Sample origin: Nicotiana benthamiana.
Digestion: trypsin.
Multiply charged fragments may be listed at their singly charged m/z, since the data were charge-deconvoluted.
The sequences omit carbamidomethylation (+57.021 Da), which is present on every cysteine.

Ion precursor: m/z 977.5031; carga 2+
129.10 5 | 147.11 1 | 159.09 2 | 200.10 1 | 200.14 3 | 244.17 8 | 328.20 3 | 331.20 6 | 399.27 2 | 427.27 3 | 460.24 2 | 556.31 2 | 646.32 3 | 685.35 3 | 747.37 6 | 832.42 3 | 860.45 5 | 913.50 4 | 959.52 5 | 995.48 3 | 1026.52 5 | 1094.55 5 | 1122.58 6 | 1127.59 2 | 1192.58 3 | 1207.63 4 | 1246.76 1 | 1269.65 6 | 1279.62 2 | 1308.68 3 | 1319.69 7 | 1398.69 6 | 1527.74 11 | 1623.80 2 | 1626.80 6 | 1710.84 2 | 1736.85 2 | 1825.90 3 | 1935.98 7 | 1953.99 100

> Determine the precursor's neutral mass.
Evaluating 2 × (m/z − 1.00728) gives 1952.992 Da.

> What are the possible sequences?
1. KAQVEEFYVITWESPK: 0.99

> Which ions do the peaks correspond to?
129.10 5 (y1-H2O) | 147.11 1 (y1) | 159.09 2 (Imm-W) | 200.10 1 (int AQ) | 200.14 3 (b2) | 244.17 8 (y2) | 328.20 3 (b3) | 331.20 6 (y3) | 399.27 2 (a4) | 427.27 3 (b4) | 460.24 2 (y4) | 556.31 2 (b5) | 646.32 3 (y5) | 685.35 3 (b6) | 747.37 6 (y6) | 832.42 3 (b7) | 860.45 5 (y7) | 913.50 4 (n/a) | 959.52 5 (y8) | 995.48 3 (b8) | 1026.52 5 (n/a) | 1094.55 5 (b9) | 1122.58 6 (y9) | 1127.59 2 (n/a) | 1192.58 3 (n/a) | 1207.63 4 (b10) | 1246.76 1 (n/a) | 1269.65 6 (y10) | 1279.62 2 (n/a) | 1308.68 3 (b11) | 1319.69 7 (n/a) | 1398.69 6 (y11) | 1527.74 11 (y12) | 1623.80 2 (b13) | 1626.80 6 (y13) | 1710.84 2 (b14) | 1736.85 2 (y14-H2O) | 1825.90 3 (y15) | 1935.98 7 (n/a) | 1953.99 100 (precursor)

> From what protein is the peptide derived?
Photosystem I reaction center subunit II, chloroplastic (psaD, P29302, Nicotiana sylvestris), residues 87 to 102 (shared; other genes: 2).

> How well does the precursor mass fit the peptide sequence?
The m/z should be 977.5015 in theory, so the error is +1.7 ppm.